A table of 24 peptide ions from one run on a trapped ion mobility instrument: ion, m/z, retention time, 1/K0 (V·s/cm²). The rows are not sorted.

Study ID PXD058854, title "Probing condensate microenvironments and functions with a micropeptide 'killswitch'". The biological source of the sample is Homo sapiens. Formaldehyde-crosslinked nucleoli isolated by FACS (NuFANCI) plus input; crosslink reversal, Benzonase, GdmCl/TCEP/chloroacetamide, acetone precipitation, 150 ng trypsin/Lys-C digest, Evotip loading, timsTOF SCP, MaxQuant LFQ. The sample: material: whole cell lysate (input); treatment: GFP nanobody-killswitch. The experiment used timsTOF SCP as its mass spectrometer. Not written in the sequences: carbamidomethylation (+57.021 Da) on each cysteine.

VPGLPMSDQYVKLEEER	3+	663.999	39.0	0.934
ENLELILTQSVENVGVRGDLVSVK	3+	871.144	57.0	1.095
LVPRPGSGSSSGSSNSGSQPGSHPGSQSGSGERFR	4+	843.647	14.7	1.093
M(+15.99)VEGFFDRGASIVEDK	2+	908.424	39.5	1.152
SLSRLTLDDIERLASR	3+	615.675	44.3	0.874
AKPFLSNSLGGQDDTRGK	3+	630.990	21.9	0.884
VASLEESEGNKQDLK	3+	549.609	16.3	0.847
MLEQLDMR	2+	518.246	30.0	0.847
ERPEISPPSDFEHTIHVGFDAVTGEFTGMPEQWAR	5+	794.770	55.8	1.043
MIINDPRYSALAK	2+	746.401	31.1	1.099
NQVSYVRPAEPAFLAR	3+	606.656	34.5	0.878
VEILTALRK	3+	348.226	30.3	0.661
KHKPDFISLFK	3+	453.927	32.4	0.779
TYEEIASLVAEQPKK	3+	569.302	35.3	0.876
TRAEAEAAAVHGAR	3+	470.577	11.5	0.814
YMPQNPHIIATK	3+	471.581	23.5	0.836
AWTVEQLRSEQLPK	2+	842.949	34.9	1.123
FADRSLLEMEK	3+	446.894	30.4	0.756
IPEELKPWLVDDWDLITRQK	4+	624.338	54.6	0.919
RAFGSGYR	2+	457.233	12.4	0.820
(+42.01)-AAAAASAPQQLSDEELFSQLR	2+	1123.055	51.2	1.399
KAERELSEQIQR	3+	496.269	13.7	0.802
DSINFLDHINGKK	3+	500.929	32.4	0.749
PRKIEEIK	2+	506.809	11.4	0.874